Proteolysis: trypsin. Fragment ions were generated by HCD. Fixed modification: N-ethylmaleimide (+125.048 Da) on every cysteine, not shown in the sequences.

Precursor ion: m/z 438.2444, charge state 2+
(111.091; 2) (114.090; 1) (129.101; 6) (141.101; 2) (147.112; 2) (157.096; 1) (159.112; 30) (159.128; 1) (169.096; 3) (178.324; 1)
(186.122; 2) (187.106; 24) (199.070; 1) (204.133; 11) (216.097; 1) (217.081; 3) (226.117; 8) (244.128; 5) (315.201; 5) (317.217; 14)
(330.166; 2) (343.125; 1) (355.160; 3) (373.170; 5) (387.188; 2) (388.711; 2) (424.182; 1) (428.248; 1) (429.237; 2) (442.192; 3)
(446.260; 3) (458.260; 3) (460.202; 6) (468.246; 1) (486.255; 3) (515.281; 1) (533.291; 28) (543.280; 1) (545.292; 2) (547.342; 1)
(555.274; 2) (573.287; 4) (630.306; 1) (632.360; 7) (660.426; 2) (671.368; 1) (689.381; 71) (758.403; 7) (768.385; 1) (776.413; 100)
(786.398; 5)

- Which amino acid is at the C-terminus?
  That is lysine (K).

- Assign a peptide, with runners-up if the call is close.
  VSGVSEIGK
Assignment confidence: firm, 99%

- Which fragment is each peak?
  776.41  y(8)
689.38  y(7)
159.11  a(2)
533.29  y(5)
187.11  b(2)
317.22  y(3)
204.13  y(2)
226.12  b(3)-H2O
632.36  y(6)
758.40  y(8)-H2O
129.10  y(1)-H2O
244.13  b(3)
373.17  int(GVSE)
446.26  y(4)
217.08  int(SE)
169.10  b(2)-H2O
429.24  precursor-H2O++
147.11  y(1)
330.17  int(SEI)
387.19  int(SEIG)
186.12  y(2)-H2O
388.71  y(8)++
515.28  y(5)-H2O
671.37  y(7)-H2O
428.25  y(4)-H2O
157.10  int(GV)
199.07  int(SE-H2O)